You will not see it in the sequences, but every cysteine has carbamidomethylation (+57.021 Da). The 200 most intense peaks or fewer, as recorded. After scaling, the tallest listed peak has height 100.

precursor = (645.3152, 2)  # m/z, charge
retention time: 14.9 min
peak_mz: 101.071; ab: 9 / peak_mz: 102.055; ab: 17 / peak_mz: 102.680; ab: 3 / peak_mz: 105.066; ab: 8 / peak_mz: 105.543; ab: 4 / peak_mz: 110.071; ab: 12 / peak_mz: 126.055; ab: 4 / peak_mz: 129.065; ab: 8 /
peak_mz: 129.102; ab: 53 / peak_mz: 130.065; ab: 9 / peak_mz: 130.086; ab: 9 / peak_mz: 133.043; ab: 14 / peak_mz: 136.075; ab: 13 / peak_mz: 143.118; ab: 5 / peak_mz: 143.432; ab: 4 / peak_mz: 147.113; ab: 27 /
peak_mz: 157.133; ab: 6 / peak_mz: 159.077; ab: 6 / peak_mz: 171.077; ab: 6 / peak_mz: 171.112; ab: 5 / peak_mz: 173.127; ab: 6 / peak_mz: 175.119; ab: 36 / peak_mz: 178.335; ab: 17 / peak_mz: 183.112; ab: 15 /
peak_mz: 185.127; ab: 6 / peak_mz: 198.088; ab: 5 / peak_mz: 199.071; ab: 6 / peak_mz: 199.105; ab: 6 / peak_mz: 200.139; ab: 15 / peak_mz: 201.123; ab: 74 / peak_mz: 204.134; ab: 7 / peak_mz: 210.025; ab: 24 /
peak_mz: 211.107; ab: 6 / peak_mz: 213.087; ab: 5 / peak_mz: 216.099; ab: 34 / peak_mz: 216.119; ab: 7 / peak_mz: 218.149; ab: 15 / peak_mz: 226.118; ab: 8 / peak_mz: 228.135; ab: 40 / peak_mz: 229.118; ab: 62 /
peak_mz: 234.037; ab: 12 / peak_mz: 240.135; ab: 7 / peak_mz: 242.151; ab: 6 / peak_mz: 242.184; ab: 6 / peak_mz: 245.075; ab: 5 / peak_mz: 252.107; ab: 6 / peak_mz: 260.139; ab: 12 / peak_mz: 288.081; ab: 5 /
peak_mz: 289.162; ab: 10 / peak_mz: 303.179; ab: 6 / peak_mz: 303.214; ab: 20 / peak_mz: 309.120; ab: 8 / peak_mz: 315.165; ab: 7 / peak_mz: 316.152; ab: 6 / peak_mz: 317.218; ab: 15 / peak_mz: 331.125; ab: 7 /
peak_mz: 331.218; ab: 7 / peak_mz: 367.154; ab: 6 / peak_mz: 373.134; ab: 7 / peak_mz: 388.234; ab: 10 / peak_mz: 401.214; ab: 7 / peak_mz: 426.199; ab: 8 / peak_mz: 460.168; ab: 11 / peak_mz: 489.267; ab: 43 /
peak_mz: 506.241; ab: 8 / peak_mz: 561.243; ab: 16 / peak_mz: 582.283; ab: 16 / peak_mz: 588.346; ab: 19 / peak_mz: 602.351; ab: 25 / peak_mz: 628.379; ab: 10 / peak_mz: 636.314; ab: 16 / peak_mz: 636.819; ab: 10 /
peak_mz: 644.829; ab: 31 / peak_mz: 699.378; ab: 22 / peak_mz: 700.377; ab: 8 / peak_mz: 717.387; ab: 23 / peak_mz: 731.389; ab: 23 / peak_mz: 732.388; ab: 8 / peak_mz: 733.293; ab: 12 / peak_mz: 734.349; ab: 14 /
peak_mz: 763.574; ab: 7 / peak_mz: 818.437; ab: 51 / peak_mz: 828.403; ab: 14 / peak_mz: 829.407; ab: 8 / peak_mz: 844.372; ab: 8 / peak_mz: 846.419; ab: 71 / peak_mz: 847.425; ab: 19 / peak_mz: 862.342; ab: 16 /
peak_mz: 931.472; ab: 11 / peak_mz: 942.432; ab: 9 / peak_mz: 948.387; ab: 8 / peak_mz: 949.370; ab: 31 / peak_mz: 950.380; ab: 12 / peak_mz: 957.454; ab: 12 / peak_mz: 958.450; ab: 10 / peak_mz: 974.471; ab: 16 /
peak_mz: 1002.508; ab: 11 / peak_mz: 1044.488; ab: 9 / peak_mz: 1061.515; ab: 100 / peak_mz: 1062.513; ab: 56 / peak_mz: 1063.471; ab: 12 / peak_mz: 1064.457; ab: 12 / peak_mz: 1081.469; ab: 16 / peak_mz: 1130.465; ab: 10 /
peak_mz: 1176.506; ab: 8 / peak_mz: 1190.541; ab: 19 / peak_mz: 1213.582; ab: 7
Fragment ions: y1 +K (147.11), y2 +A (218.15), y3 +V (317.22), y5 +GD (489.27), y6 +I (602.35), y7 +E (731.39), y8 +D (846.42), y9 +Q (974.47), y10 +S (1061.52), y11 +E (1190.54), b2 +VE (229.12), b3 +S (316.15), y1-H2O (129.10), y1-NH3 (130.09), y2-H2O (200.14), y8-H2O (828.40), y9-NH3 (957.45), y10-NH3 (1044.49), b2-H2O (211.11), b4-H2O (426.20), a2 (201.12), prec-H2O++ (636.31), internal-SQD (331.13), internal-QDE (373.13), internal-ESQD (460.17), immonium Q (101.07), immonium E (102.06), prec-H2O++ 13C (636.82), y7 13C (732.39), y8-H2O 13C (829.41), y8 13C (847.43), y9-NH3 13C (958.45), y10 13C (1062.51)
Leading candidate: VESQDEIGDVAK
How sure: very strong, 99%
Mods: none
Monoisotopic mass: 1288.6147 Da
Error: +0.9 ppm
Cleavages seen: 10 of 11
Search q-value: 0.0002
Organism: Vibrio cholerae
Neutral mass: 1288.616 Da
Order taken from the database: G8-D9

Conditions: The analysed material came from Vibrio cholerae O1 biovar El Tor str. N16961. Experimental condition: strain: N16961; material: membrane fraction; fraction: gel band 10. Digestion was done with trypsin. Mass spectrometer used: Orbitrap Fusion Lumos.